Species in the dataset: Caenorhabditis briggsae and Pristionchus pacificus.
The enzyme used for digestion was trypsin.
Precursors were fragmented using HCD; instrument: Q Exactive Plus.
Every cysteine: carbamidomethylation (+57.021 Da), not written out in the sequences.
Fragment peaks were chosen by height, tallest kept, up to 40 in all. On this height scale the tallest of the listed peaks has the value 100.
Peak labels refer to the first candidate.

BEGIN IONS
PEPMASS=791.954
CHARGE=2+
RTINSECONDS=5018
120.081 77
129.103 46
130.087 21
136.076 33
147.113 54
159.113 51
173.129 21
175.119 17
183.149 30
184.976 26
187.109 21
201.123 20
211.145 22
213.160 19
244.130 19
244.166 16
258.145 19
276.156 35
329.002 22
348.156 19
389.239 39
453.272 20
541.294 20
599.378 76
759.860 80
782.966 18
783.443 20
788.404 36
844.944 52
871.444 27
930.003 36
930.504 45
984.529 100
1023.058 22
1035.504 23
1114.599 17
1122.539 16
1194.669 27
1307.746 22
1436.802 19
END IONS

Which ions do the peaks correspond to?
{"b8+": 984.529, "immonium F": 120.081, "y5+": 599.378, "y1+": 147.113, "y1-H2O+": 129.103, "y3+": 389.239, "y2+": 276.156, "internal-IP-CO": 183.149, "b10+": 1194.669, "b7+": 871.444, "b11+": 1307.746, "internal-IP": 211.145, "y1-NH3+": 130.087, "b9++": 541.294, "internal-PILE": 453.272, "prec-NH3++": 783.443, "y2-H2O+": 258.145, "b12+": 1436.802}

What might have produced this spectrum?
{"RPNFDQIIPILEK": 0.98}